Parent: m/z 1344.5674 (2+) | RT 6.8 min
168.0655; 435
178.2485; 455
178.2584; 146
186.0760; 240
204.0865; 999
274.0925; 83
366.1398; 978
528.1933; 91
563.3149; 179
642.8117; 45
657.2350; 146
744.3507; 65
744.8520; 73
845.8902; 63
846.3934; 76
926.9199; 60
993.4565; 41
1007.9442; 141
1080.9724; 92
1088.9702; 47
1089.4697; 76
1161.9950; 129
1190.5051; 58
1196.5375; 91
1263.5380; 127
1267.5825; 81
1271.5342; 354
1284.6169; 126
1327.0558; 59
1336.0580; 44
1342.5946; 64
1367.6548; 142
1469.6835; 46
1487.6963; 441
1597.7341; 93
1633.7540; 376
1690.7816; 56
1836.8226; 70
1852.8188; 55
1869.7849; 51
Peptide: YKN[Glycan:HexNAc3Hex4Fuc1]NSDISSTR
Reliability: probable
PTMs: an N-glycan of composition HexNAc3Hex4Fuc1 on N3
Elemental formula: C106H174N20O60
Share of listed intensity explained: 68%
Source protein: Immunoglobulin heavy constant mu (IGHM, P01871)
Protein's organism: Homo sapiens
Residues whose order the peaks leave open: Y1-K2, N3-D6, I7-R11
Peak identities: 563.3149 [y5], 993.4565 [y9], 168.0655 [HexNAc-2H2O oxonium], 186.0760 [HexNAc-H2O oxonium], 204.0865 [HexNAc oxonium], 366.1398 [HexHexNAc oxonium], 528.1933 [Hex2HexNAc oxonium], 642.8117 [Y0²⁺], 744.3507 [Y1²⁺], 845.8902 [Y2²⁺], 926.9199 [Y3²⁺], 1007.9442 [Y4²⁺], 1088.9702 [Y5²⁺], 1284.6169 [Y0], 1487.6963 [Y1], 1633.7540 [Y1+Fuc], 1690.7816 [Y2], 1836.8226 [Y2+Fuc], 1852.8188 [Y3], 744.8520 [Y1²⁺ isotope], 846.3934 [Y2²⁺ isotope], 1089.4697 [Y5²⁺ isotope]

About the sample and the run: Material from Homo sapiens was analysed. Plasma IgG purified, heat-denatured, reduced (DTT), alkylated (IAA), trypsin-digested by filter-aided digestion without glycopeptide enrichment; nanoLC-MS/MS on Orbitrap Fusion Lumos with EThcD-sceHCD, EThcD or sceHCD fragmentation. Sample conditions: material: blood plasma IgG; clinical group: healthy control. Proteolysis: trypsin. For these measurements the instrument was Orbitrap Fusion Lumos and fragmentation was done by HCD.